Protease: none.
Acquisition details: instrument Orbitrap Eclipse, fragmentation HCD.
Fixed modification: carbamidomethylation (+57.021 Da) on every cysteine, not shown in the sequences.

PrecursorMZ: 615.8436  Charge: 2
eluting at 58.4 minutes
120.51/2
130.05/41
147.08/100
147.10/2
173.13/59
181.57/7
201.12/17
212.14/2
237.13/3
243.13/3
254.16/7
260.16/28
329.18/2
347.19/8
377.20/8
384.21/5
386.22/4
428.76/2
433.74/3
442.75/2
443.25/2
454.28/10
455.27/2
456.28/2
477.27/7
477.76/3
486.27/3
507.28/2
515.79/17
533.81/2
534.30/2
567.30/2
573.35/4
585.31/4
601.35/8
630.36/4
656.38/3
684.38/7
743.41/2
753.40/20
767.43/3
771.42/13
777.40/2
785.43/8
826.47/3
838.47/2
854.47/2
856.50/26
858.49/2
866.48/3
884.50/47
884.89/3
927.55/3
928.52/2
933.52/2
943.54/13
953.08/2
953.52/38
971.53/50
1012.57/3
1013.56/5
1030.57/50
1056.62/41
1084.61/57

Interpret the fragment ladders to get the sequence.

Taking the precursor at m/z 615.8436 with its charge of 2+, we get a neutral mass of 1229.673 Da.

Start at 19.018 (water plus a proton) and follow the y series from the C-terminus:
y1 147.08: +128.06 = Q
y2 260.16: +113.08 = L/I
y3 347.19: +87.03 = S
y 777.40: +430.21 = a gap, left open
y 933.52: +156.12 = R
y 1030.57: +97.05 = P
Subtract the last y ion from the whole peptide (MH+): 200.11 = a gap that could be L/I + S, or T + V

With a proton (1.007) as the starting point, the b ladder from the N-terminus reads:
b2 201.12: +200.11 = a gap that could be L/I + S, or T + V
b4 454.28: +253.16 = a gap that could be P + R
b5 601.35: +147.07 = F
b7 785.43: +184.08 = a gap that could be P + S
b8 884.50: +99.07 = V
b9 971.53: +87.03 = S
b10 1084.61: +113.08 = L/I
Interval from the last b ion to the full peptide (MH+ less H2O): 128.06 = Q

So far the sequence reads (200.11 Da)PRF(184.08 Da)VSLQ, with masses in place of the unread parts. L stands for leucine or isoleucine, which have the same mass.

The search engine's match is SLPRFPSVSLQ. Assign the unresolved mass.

- SL: calculated 200.116, observed 200.11
- PS: calculated 184.085, observed 184.08
Peptide mass: 1229.677 Da (calculated).

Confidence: confident
Labelled peaks:
130.05,y1-NH3
147.08,y1
173.13,a2
201.12,b2
243.13,y2-NH3
254.16,PR internal
260.16,y2
329.18,y3-H2O
347.19,y3
433.74,b8-H2O++
442.75,b8++
454.28,b4
477.27,b9-H2O++
477.76,b9-NH3++
486.27,b9++
507.28,y9-NH3++
515.79,y9++
533.81,b10-H2O++
534.30,b10-NH3++
573.35,a5
585.31,PRFPS internal
601.35,b5
767.43,b7-H2O
777.40,y7
785.43,b7
856.50,a8
866.48,b8-H2O
884.50,b8
933.52,y8
943.54,a9
953.52,b9-H2O
971.53,b9
1012.57,y9-H2O
1013.56,y9-NH3
1030.57,y9
1056.62,a10
1084.61,b10